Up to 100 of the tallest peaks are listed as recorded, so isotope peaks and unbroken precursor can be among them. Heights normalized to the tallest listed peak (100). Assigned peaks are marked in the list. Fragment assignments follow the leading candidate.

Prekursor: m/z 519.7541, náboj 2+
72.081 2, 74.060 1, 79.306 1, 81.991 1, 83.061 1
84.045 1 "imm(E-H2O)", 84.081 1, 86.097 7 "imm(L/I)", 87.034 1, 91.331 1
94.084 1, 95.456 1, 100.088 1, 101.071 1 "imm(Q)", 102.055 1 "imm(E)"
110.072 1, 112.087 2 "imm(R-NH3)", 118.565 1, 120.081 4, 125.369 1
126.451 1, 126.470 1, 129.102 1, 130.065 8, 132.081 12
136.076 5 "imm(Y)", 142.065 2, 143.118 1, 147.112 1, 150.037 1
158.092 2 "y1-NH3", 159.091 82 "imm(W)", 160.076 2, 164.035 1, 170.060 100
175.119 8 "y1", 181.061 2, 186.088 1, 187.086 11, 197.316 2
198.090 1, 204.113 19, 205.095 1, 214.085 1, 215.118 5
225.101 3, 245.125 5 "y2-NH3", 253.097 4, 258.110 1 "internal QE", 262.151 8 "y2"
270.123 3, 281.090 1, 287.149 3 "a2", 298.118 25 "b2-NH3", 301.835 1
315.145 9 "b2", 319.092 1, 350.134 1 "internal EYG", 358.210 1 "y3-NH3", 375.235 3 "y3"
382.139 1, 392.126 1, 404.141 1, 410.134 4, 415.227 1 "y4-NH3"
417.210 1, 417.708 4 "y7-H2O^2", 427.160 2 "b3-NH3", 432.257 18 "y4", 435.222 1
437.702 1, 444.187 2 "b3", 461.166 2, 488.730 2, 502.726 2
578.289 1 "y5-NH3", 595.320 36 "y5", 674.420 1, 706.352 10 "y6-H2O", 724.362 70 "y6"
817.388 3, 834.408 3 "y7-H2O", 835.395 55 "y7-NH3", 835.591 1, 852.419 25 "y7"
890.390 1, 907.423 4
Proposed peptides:
- WQEYGISR [99%]
Modifications: none; Chemical formula: C47H67N13O14; Calculated monoisotopic mass: 1037.4930 Da; Intensity explained: 64%; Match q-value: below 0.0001; Source protein: Glutaminase A (SMACR_02525, A0A8S8ZQD4); Protein's organism: Sordaria macrospora; Neutral mass: 1037.494 Da; Order taken from the database: none

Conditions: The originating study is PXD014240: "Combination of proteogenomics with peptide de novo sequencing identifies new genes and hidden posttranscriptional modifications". Sample: Sordaria macrospora. Conditions of this sample: strain: R19027 (wild type); genotype: wild type; genome: PRJNA391581; material: mycelium; time: 7 days; medium: BMM liquid medium; method: trypsin digestion, pH 8. enzyme=trypsin.